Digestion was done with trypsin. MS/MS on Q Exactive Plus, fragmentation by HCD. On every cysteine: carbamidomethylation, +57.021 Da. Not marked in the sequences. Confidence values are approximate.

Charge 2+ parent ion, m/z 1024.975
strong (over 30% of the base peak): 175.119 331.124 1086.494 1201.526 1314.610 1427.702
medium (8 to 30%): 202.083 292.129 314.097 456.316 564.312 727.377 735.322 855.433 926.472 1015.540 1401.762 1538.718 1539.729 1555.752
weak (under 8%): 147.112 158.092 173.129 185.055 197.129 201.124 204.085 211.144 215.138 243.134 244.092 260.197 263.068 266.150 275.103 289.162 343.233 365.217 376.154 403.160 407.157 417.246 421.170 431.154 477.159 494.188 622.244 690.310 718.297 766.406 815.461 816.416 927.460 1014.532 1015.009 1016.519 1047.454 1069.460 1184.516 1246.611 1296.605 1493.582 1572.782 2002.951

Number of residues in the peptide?
16 residues.

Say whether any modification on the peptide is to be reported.
None to report.

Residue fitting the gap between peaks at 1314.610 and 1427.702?
The spacing comes out at 113.092. That corresponds to leucine or isoleucine (L/I), residue mass 113.084.

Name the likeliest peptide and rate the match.
SNEYQLIDCAQYFLER
Match confidence: near certain, 99%
Other contenders: none in contention

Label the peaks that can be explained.
158.092 y1-NH3, 175.119 y1, 185.055 b2-NH3, 202.083 b2, 215.138 int(LE-CO), 243.134 int(LE), 244.092 int(NE), 292.129 int(YQ), 314.097 b3-NH3, 331.124 b3, 403.160 int(EYQ-H2O), 407.157 int(NEY), 417.246 y3, 421.170 int(EYQ), 477.159 b4-NH3, 494.188 b4, 564.312 y4, 622.244 b5, 718.297 b6-NH3, 727.377 y5, 735.322 b6, 855.433 y6, 926.472 y7, 1086.494 y8, 1201.526 y9, 1296.605 y10-H2O, 1314.610 y10, 1427.702 y11, 1538.718 y12-NH3, 1539.729 y12-NH3 13C, 1555.752 y12

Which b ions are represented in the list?
b2, b3, b4, b5 and b6.

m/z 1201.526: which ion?
m/z 1201.526 is labelled y9, which refers to the last 9 residues (DCAQYFLER), charge 1+.

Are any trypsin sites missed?
Zero.

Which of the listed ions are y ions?
y1, y3, y4, y5, y6, y7, y8, y9, y10, y11 and y12.